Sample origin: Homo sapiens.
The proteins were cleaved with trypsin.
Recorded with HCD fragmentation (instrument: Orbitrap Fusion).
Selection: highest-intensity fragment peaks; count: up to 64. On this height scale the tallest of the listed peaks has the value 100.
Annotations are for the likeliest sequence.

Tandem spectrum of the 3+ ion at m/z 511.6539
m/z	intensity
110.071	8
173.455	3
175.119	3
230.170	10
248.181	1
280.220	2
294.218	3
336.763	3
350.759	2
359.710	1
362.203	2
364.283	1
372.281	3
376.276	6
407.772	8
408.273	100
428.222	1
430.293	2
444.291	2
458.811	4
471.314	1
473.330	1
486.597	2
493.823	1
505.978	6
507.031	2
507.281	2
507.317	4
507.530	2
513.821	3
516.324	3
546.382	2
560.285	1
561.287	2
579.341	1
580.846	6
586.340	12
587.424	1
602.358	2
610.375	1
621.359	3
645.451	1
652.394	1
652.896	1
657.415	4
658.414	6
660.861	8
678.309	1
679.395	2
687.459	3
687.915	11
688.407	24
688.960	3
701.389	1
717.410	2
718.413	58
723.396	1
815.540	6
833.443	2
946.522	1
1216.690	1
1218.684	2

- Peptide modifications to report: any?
  Yes; a TMT 6/10/11-plex tag on the N-terminus, a TMT 6/10/11-plex tag on K1 and a TMT 6/10/11-plex tag on K7.

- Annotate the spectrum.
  [(376.276, "y1 +K[TMT6plex]"), (507.317, "y2 +M"), (621.359, "y3 +N"), (718.413, "y4 +P"), (359.710, "y4(2+)"), (833.443, "y5 +D"), (946.522, "y6 +I"), (587.424, "b1 +[TMT6plex]-K[TMT6plex]"), (294.218, "b1(2+)"), (350.759, "b2(2+) +I"), (815.540, "b3 +D"), (408.273, "b3(2+)"), (513.821, "b5(2+) +PN"), (579.341, "b6(2+) +M"), (701.389, "y4-NH3"), (505.978, "precursor-NH3(3+)"), (230.170, "cleaved tag")]

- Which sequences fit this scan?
  [TMT6plex]-K[TMT6plex]IDPNMK[TMT6plex] (confidence 99%)

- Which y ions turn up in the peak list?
  y1, y2, y3, y4, y5 and y6.